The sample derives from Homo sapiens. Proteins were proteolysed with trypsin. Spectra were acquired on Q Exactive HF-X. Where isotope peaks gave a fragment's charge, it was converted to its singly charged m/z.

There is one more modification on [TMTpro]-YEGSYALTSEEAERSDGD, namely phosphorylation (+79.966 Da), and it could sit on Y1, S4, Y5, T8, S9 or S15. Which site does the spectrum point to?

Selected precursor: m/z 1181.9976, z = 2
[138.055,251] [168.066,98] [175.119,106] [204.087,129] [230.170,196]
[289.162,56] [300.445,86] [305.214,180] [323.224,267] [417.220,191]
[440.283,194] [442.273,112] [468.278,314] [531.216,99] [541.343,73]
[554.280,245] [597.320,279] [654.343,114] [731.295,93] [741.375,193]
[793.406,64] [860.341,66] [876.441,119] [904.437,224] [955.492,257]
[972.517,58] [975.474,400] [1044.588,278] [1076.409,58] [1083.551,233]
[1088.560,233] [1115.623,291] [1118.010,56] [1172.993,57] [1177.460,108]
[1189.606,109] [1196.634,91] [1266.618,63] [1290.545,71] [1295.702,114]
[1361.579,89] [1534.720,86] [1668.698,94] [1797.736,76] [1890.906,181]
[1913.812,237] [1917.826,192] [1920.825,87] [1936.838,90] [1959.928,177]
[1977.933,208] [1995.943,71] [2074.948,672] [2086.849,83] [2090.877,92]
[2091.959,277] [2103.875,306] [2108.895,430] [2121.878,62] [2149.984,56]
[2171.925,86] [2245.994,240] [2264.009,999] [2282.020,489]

Localization to S15 is in line with b11 at 1534.720 and b14 at 1890.906; localization to S9 is not. A modification at S15 accounts for b8 at 1189.606, b11 at 1534.720 and b14 at 1890.906, whereas one at T8 does not. Compatible with b5 at 904.437, b6 at 975.474 and b7 at 1088.560: S15. Not compatible: Y5. Assigned site S15: [TMTpro]-YEGSYALTSEEAERS[Phospho]DGD.

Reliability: 99%
Assignments: cleaved tag at 305.214; a1 at 440.283; b1 at 468.278; y5-H3PO4 at 531.216; b2 at 597.320; b3 at 654.343; y7-H3PO4 at 731.295; b4 at 741.375; y8-H3PO4 at 860.341; a5 at 876.441; b5 at 904.437; b6 at 975.474; y10-H3PO4 at 1076.409; b7 at 1088.560; p-H2O²⁺ at 1172.993; y11-H3PO4 at 1177.460; b8 at 1189.606; y12-H3PO4 at 1290.545; y13-H3PO4 at 1361.579; b11 at 1534.720; y16-H3PO4 at 1668.698; y17-H3PO4 at 1797.736; b14 at 1890.906; b15-H3PO4 at 1959.928; b16-H3PO4 at 2074.948